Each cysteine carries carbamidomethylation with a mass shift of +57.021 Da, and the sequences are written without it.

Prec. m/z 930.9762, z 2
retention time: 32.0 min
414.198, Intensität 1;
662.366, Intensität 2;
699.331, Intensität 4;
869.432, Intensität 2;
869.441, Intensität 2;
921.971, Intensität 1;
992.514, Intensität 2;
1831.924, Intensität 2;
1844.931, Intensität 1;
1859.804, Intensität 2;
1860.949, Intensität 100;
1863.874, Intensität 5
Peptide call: AIN(deam)NSPTAKRCANLMAK [0.25]; or AINN(deam)SPTAKRCANLMAK [0.20]; or other [0.55]
The peaks do not settle the modification site.
Observed mass: 1859.938 Da
Peak labels, taking the likeliest candidate: 414.198: b4, 699.331: b7, 921.971: p-H2O^2, 1860.949: p

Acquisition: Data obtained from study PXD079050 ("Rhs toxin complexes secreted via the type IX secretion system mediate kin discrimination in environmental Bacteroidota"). Sample origin: Chryseobacterium nematophagum. Protein cleavage by trypsin. Mass spectrometer used: timsTOF HT.